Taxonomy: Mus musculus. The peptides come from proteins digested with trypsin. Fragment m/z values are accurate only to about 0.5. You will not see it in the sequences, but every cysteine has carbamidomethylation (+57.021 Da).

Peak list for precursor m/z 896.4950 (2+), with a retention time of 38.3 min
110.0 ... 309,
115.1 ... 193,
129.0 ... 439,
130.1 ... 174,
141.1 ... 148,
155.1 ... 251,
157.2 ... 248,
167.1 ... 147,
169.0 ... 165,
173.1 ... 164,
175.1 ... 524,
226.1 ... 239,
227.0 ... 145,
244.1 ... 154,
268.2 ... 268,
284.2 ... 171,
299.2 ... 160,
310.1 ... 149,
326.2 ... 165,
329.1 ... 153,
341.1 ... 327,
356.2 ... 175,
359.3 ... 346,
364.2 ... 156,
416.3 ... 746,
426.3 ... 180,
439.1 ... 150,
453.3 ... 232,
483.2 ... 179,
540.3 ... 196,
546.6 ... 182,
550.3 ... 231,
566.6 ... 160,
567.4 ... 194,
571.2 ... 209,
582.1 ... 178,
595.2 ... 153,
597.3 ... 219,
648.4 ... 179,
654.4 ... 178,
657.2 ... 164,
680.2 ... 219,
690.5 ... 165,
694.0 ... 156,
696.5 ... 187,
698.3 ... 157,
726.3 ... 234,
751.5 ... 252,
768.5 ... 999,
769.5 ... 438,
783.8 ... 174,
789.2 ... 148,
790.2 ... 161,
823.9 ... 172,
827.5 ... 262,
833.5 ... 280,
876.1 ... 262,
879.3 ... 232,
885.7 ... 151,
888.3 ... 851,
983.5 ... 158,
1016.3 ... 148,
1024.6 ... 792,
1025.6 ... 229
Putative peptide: RKALAIDHLNEDQLR
Confidence in the match: 99%
Modifications: none
Monoisotopic mass: 1790.9751 Da
Precursor error: +0.2 ppm
Intensity explained: 35%
Cleavages seen: 5 of 14
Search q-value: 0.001
Protein: Troponin T, cardiac muscle (Tnnt2, P50752)
Position in protein: 229-243
Protein's organism: Mus musculus
Measured neutral mass: 1790.975 Da
Residues the ladder does not order: R1-A3, L4-A5, I6-D7, H8-D12, Q13-L14
Ion assignments: 175.1 [y(1)] | 416.3 [y(3)] | 1024.6 [y(8)] | 356.2 [b(3)] | 540.3 [b(5)] | 768.5 [b(7)] | 157.2 [y(1)-H2O] | 268.2 [b(2)-NH3] | 751.5 [b(7)-NH3] | 129.0 [a(1)] | 110.0 [imm H] | 769.5 [b(7)+i] | 1025.6 [y(8)+i]